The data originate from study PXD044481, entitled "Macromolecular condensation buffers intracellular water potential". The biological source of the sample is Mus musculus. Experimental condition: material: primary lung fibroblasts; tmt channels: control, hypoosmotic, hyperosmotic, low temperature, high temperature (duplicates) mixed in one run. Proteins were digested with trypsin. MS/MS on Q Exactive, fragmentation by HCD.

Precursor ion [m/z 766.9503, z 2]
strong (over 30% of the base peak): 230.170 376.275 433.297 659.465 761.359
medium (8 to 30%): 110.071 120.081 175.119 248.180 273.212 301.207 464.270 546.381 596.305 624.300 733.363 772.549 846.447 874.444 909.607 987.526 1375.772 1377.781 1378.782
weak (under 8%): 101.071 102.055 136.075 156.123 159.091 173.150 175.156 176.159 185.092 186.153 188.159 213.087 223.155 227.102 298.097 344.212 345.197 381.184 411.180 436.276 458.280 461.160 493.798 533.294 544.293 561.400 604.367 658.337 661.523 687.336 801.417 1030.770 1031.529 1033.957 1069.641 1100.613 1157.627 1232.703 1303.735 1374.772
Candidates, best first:
* (+229.16)-AYC(+57.02)HILLGK(+229.16) - very strong, 99%
Modified residues: a TMT 6/10/11-plex tag on the N-terminus, carbamidomethylation on C3 and a TMT 6/10/11-plex tag on K9 | Molecular formula: C65[13C]8H119N15[15N]2O16S | Calculated mass: 1531.8951 Da | Error: -5.9 ppm | Explained intensity: 72% | Protein match: Protein SGT1 homolog (Sugt1, Q9CX34) | Species: Mus musculus | Stretches of unproven order: none
Peaks accounted for:
mz,ion
376.28,y1
433.30,y2
546.38,y3
659.47,y4
772.55,y5
909.61,y6
1069.64,y7
1232.70,y8
301.21,b1
464.27,b2
624.30,b3
761.36,b4
381.18,b4²⁺
874.44,b5
987.53,b6
1100.61,b7
1157.63,b8
273.21,a1
436.28,a2
596.31,a3
733.36,a4
846.45,a5
298.10,internal C(+57.02)H
411.18,internal C(+57.02)HI
461.16,internal YC(+57.02)H
110.07,immonium H
136.08,immonium Y
230.17,tag ion